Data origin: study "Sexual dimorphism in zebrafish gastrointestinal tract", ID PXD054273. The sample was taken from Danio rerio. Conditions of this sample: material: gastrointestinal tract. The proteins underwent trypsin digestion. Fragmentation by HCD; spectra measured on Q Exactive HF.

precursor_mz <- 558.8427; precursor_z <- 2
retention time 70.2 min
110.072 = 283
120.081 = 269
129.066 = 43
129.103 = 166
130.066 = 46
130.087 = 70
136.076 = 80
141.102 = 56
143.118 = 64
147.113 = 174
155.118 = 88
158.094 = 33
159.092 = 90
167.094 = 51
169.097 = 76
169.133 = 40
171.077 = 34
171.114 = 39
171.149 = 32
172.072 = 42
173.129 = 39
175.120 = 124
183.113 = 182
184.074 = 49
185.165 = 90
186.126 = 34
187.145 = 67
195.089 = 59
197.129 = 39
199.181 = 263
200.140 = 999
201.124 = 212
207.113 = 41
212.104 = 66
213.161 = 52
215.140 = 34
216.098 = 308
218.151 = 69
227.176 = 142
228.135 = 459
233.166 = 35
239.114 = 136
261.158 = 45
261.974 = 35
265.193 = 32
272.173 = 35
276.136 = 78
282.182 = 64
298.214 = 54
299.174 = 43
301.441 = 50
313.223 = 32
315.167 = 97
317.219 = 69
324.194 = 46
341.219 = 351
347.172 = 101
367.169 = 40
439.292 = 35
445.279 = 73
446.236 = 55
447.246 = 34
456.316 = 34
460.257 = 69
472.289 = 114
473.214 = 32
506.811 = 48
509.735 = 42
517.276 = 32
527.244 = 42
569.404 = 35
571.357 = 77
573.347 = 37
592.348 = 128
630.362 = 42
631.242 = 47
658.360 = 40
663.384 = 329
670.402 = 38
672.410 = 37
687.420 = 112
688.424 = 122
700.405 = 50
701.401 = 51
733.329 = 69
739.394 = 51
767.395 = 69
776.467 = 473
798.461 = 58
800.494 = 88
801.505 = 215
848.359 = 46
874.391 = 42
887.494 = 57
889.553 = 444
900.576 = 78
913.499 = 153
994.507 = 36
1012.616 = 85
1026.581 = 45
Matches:
#1 NLLLAFQVAK (0.99)
Modified residues: none | Formula: C53H89N13O13 | Theoretical neutral mass: 1115.6703 Da | Share of listed intensity explained: 51% | Taxon: Danio rerio | Precursor neutral mass: 1115.671 Da | Order taken from the database: N1-L2
Interpreted peaks: 120.081 -> Imm-F; 129.103 -> y1-H2O; 130.087 -> y1-NH3; 143.118 -> VA-CO internal; 147.113 -> y1; 171.114 -> VA internal; 199.181 -> LL-CO internal; 200.140 -> a2; 201.124 -> y2-NH3; 218.151 -> y2; 227.176 -> LL internal; 228.135 -> b2; 276.136 -> FQ internal; 298.214 -> LLA internal; 299.174 -> QVA internal; 313.223 -> a3; 317.219 -> y3; 324.194 -> b3-NH3; 341.219 -> b3; 347.172 -> AFQ internal; 445.279 -> y4; 460.257 -> LAFQ internal; 592.348 -> y5; 663.384 -> y6; 672.410 -> b6; 776.467 -> y7; 889.553 -> y8